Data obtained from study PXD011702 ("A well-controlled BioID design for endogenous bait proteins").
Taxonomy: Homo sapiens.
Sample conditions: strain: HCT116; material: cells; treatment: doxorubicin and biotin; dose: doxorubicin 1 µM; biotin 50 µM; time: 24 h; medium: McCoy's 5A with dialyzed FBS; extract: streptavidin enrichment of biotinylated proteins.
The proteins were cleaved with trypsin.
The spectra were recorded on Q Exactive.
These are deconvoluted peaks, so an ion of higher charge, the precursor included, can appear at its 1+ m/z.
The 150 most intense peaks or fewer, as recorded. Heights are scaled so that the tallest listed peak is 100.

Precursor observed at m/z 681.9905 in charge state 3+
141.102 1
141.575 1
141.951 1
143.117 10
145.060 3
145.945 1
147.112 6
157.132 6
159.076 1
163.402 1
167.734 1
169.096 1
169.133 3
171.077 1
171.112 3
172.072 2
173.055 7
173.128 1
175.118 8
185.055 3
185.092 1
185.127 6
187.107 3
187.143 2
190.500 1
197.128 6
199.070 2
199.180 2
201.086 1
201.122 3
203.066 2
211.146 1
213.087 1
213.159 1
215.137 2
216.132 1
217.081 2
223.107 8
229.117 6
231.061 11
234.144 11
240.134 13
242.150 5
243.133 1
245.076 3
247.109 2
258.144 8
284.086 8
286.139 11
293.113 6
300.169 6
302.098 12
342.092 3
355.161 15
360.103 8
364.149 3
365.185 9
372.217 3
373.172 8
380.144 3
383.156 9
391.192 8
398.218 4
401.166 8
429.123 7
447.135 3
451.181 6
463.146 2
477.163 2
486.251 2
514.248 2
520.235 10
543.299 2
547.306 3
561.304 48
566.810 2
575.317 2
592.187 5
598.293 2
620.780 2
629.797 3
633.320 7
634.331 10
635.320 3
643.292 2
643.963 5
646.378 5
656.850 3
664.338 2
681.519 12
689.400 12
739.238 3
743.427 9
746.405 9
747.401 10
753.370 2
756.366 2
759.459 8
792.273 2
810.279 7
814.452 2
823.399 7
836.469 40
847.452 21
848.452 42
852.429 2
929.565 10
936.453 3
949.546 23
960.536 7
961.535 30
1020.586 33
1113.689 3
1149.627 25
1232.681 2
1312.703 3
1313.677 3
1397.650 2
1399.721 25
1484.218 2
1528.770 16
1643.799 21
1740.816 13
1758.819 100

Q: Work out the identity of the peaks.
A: y15+ at 1758.819 | y5+ at 561.304 | y7+ at 836.469 | y9+ at 1020.586 | y12+ at 1399.721 | y10+ at 1149.627 | y8+ at 949.546 | y14+ at 1643.799 | y13+ at 1528.770 | y15-H2O+ at 1740.816 | y6+ at 689.400 | y2+ at 234.144 | b3+ at 286.139 | internal DD at 231.061 | internal GI-CO at 143.117 | y3+ at 365.185 | b4-H2O+ at 383.156 | internal DDE at 360.103 | a4+ at 373.172 | a3+ at 258.144 | b4+ at 401.166 | b2+ at 173.055 | internal AI-CO at 157.132 | internal AI at 185.127 | internal PV at 197.128 | internal SYEA at 451.181 | internal ID at 229.117 | y1+ at 147.112 | internal YE at 293.113 | a2+ at 145.060 | y11++ at 656.850 | internal ID-CO at 201.122 | internal DE at 245.076 | internal DDE-H2O at 342.092 | internal PV-CO at 169.133 | internal GI at 171.112 | internal ESY at 380.144 | internal DDES at 447.135 | y11+ at 1312.703 | internal YEA at 364.149 | y16++ at 936.453 | internal ES at 217.081 | y10++ at 575.317 | y5-H2O+ at 543.299 | y13-NH3++ at 756.366 | internal ES-H2O at 199.070 | internal DD-CO at 203.066 | y10-NH3++ at 566.810 | y2-H2O+ at 216.132 | internal EA at 201.086

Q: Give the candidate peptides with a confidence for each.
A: DGIDDESYEAIFKPVMSK
How sure: 99%

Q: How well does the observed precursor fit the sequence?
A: Computed m/z 681.9908, giving -0.5 ppm error.

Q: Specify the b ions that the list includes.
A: b2, b3 and b4.